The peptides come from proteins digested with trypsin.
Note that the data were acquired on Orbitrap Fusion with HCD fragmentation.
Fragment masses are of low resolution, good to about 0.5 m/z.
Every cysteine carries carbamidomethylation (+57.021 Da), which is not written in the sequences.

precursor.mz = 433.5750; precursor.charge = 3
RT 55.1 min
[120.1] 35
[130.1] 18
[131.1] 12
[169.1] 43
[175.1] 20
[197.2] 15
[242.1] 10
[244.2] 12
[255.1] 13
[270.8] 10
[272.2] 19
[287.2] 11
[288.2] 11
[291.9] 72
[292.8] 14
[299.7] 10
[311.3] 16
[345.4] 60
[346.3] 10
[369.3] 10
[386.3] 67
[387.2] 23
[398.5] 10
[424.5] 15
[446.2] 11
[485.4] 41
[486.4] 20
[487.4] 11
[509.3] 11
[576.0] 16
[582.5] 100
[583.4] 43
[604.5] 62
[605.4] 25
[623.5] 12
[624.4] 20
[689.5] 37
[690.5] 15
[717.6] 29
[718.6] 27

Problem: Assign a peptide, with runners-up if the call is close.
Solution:
  FRGWGLPVNPR [0.99]

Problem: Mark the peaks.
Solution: 582.5: y5, 291.9: y5²⁺, 386.3: y3, 604.5: b5, 583.4: y5+i, 485.4: y4, 120.1: immonium F, 717.6: b6, 605.4: b5+i, 387.2: y3+i, 175.1: y1, 272.2: y2, 287.2: b2-NH3, 369.3: y3-NH3

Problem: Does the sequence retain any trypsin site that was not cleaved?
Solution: Yes, 1: after R2.

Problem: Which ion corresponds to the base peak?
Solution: Identity of m/z 582.5: y5 - the last 5 residues (PVNPR), charge 1+.

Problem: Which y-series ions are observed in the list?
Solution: y1, y2, y3, y4 and y5.